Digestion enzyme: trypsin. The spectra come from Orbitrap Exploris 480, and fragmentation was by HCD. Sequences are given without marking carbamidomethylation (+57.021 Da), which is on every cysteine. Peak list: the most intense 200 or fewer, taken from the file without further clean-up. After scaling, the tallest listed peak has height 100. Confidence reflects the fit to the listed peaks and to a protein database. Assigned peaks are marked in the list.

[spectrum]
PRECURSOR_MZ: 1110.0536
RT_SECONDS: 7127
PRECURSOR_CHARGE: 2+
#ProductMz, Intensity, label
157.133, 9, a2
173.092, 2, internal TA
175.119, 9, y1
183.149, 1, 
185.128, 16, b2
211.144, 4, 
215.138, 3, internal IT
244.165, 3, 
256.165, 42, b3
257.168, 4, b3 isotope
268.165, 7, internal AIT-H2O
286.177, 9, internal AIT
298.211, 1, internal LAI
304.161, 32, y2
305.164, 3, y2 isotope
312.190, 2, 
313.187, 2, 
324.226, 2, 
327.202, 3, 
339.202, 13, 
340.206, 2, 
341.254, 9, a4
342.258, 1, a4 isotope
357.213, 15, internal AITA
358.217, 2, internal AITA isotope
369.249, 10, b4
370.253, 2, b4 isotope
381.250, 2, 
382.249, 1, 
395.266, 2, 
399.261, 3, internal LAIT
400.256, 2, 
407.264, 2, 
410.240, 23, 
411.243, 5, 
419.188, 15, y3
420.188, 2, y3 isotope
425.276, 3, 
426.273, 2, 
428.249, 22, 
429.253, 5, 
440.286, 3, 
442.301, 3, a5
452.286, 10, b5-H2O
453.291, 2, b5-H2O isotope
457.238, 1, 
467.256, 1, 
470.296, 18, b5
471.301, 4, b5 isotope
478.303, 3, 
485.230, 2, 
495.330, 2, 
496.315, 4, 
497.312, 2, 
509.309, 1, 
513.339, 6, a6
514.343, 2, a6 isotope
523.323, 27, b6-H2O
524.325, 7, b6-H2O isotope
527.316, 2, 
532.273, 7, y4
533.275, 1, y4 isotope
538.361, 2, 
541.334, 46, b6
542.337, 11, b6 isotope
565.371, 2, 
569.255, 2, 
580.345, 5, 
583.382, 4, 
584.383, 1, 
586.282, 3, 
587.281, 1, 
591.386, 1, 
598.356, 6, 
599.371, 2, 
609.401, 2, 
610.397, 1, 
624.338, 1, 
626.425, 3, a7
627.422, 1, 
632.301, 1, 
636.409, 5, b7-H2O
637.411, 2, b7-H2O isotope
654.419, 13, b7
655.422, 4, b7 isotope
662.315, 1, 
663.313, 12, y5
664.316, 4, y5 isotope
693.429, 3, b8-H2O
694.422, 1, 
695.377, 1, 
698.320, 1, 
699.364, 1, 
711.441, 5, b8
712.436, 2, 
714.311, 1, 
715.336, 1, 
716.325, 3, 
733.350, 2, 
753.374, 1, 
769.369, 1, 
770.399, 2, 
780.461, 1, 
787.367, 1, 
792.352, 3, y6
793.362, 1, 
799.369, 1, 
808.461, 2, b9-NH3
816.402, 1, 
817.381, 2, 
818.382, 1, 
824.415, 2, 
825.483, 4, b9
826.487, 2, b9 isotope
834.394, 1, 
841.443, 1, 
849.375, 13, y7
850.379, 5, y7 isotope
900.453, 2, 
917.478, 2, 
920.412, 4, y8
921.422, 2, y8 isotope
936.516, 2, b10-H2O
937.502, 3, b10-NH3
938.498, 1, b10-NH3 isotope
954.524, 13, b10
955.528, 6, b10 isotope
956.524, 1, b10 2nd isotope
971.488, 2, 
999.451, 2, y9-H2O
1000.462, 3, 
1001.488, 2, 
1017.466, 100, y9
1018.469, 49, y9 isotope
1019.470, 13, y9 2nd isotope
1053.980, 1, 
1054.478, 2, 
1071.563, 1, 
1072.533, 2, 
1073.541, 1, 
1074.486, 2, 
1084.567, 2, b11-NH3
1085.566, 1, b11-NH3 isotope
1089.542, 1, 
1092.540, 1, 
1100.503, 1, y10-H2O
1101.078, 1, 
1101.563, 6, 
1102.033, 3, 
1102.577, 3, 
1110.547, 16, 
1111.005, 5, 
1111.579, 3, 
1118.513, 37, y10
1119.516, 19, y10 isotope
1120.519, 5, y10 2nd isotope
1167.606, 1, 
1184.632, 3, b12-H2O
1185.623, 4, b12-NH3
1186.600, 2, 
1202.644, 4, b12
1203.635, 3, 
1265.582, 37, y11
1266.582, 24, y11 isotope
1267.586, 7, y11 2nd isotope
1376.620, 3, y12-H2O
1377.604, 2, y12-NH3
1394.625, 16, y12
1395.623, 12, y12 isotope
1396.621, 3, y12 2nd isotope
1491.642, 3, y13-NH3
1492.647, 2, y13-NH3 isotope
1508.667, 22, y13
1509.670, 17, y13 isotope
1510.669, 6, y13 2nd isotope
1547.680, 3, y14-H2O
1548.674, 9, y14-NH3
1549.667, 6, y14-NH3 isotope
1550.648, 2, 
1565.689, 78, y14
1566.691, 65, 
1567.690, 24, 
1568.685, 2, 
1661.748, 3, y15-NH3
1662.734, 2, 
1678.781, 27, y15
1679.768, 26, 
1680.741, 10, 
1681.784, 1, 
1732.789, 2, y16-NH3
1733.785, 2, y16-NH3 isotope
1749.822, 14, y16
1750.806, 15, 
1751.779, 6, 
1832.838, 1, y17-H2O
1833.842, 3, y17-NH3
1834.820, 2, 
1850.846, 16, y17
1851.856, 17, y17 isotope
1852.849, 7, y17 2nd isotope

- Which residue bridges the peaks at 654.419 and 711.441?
  Spacing 57.022 -> glycine (G), residue mass 57.021.

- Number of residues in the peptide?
  A total of 21 residues.

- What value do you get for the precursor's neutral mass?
  2218.093 Da; that is (m/z − 1.00728) times 2.

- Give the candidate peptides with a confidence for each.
  ALAITALGNEFTPAGEMIDER
Confidence in the match: 99%
Likely co-fragmented peptide: IPIGDGTDGTFNVDQWMEPK, charge 2, m/z 1110.52; its peaks: b2 211.144, y2 244.165, b3 324.226, b4 381.250, b8 769.369, y6 818.382, y13 1566.691